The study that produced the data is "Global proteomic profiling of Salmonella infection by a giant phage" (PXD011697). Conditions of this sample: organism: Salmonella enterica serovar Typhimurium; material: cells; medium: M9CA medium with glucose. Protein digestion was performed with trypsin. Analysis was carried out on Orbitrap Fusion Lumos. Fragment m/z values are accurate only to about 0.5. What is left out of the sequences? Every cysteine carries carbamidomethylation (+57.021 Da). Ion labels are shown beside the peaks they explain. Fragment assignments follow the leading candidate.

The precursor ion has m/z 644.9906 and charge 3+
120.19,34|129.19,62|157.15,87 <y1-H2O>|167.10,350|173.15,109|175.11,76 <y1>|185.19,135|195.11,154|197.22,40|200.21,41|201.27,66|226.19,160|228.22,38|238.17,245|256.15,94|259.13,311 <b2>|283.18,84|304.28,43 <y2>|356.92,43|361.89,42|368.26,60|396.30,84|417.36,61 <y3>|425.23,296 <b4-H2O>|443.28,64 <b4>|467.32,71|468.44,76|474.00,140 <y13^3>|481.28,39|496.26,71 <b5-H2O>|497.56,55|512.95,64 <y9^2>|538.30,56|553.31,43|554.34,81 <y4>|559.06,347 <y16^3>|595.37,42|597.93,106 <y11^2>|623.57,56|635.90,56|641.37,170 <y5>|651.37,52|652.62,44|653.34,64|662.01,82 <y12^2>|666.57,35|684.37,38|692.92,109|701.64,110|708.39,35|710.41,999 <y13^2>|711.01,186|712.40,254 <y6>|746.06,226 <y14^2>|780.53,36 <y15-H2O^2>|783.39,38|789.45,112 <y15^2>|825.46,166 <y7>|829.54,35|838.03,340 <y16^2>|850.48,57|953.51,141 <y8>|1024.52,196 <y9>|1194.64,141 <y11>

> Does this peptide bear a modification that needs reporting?
Yes. The peptide carries the following: cyclisation to pyroglutamate on the N-terminus and oxidation on M2.

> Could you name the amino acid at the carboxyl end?
Arginine, written R.

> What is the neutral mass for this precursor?
From (m/z − 1.00728) × 3 we get 1931.950 Da.

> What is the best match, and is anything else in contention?
(pyro)-QM(ox)PSAPQGLAQLASHIER (confidence 99%)